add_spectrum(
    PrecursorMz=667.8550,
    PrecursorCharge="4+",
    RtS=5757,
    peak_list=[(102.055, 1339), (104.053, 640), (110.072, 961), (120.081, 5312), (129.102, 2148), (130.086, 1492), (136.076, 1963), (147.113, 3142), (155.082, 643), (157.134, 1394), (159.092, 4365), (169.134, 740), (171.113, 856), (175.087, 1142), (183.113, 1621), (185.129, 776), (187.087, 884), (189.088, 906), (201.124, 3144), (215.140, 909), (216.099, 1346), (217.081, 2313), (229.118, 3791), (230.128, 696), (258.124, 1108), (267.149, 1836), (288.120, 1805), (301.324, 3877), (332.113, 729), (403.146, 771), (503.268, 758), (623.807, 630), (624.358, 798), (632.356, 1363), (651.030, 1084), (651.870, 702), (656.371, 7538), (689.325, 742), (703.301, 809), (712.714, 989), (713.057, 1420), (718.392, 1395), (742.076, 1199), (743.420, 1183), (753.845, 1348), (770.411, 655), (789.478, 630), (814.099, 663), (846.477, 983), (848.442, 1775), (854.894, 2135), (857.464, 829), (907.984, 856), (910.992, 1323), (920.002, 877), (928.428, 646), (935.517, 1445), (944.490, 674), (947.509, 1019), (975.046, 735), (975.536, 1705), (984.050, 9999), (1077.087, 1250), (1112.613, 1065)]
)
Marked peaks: y1+ (147.113), y12++ (743.420), y14++ (857.464), y16++ (935.517), y17++ (984.050), y17+++ (656.371), y18++ (1077.087), y18+++ (718.392), y19++ (1112.613), y19+++ (742.076), y21+++ (814.099), b2+ (229.118), y1-H2O+ (129.102), y1-NH3+ (130.086), y3-NH3++ (187.087), y17-H2O++ (975.046), y17-NH3++ (975.536), a2+ (201.124), int(PG) (155.082), int(SE-CO) (189.088), int(SE) (217.081), int(AW-CO) (230.128), int(AW) (258.124), int(SEA) (288.120), int(DSEA) (403.146), imm(E) (102.055), imm(W) (159.092)
Possible sequences: {"LDSEAWPGVLDSERDRLILINEK": "probable, 90%"}
Calculated mass: 2667.3868 Da | Precursor mass error: +1.5 ppm | Intensity explained: 55% | Source protein: Protein KIBRA (Wwc1, Q5SXA9) | Protein positions: 325-347

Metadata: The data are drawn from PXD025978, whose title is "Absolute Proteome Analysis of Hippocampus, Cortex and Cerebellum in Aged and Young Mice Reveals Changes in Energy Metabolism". Material from Mus musculus was analysed. Recorded for this sample: strain: C57BL/10J; extract: SDS lysate, MED FASP LysC and trypsin digest. For digestion, trypsin was used. Peptides were fragmented with HCD and the spectra were recorded on Q Exactive HF.